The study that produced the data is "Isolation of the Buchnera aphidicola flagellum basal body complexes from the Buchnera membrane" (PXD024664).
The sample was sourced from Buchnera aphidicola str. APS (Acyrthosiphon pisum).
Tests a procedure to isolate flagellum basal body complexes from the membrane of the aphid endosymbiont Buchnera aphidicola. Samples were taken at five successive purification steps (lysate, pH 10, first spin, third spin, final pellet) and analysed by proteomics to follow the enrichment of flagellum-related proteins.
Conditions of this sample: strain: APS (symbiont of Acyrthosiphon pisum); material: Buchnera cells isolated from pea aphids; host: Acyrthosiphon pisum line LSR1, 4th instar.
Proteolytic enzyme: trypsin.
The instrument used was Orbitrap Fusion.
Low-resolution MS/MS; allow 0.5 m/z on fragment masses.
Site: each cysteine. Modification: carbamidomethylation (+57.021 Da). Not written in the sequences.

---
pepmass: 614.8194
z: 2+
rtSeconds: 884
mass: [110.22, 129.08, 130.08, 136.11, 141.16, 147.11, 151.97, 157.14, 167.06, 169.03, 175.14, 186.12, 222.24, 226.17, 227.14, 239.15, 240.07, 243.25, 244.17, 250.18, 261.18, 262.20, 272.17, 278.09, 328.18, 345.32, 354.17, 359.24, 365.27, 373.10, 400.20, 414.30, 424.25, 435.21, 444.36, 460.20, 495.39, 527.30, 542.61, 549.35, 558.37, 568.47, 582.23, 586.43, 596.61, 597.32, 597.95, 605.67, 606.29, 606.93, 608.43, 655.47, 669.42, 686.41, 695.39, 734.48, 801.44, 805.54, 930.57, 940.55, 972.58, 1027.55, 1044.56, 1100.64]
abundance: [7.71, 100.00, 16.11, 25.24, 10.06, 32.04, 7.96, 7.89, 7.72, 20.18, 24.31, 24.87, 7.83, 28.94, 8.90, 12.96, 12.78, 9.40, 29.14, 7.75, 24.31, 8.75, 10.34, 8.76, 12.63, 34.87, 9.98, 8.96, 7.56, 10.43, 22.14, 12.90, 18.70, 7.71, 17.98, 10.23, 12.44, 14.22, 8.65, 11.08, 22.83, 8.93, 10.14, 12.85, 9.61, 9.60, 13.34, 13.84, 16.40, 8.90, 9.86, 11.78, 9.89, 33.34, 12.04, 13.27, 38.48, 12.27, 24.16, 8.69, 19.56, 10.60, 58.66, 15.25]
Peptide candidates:
* KQNYSIAYNK - high
Share of listed intensity explained: 34%
Bonds covered: 8 of 9
Protein match: Carbamoyl phosphate synthase small chain (carA, P57245)
Location: 141-150
Peak assignments:
- y1, 147.11
- y2, 261.18
- y3, 424.25
- y4, 495.39
- y5, 608.43
- y6, 695.39
- y8, 972.58
- y9, 1100.64
- b6, 734.48
- b7, 805.54
- y1-H2O, 129.08
- y2-H2O, 243.25
- y2-NH3, 244.17
- b2-H2O, 239.15
- b3-NH3, 354.17
- a8, 940.55
- Y immonium, 136.11